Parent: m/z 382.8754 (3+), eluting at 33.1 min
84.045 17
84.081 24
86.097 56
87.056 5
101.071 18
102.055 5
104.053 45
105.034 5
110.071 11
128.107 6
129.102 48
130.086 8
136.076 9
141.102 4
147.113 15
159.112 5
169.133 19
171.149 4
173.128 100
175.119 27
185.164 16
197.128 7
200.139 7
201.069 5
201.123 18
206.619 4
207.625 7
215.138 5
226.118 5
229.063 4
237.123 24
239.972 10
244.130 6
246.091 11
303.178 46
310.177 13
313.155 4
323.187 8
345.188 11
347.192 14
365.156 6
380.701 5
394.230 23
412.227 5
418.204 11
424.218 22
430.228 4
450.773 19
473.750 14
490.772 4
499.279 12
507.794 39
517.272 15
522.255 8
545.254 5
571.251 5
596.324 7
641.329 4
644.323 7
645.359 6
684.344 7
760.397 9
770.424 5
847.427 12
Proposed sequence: TVVSDKVDQR - firm, 99%
Modifications: none; Formula: C47H83N15O18; Calculated mass: 1145.6041 Da; Precursor error: +0.3 ppm; Explained intensity: 38%; Bond coverage: 8 of 9; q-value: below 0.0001; Observed mass: 1145.604 Da
Identified fragments: imm Q-NH3 84.045 | imm K-NH3 84.081 | imm Q 101.071 | a2 173.128 | y1 175.119 | b2 201.123 | y2 303.178 | y5^2 323.187 | y6^2 380.701 | y3 418.204 | y7^2 424.218 | VSDK internal 430.228 | y8^2 473.750 | y4 517.272 | y6 760.397 | y7 847.427

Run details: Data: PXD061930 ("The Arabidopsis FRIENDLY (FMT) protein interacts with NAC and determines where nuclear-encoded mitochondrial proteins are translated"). Source species: Arabidopsis thaliana. Recorded for this sample: material: seedlings; time: 8 days growth, 6 h biotin labelling; medium: liquid medium; extract: streptavidin-purified biotinylated proteins, on-bead trypsin digest. Peptides were generated by digestion with trypsin. Run on Q Exactive Plus.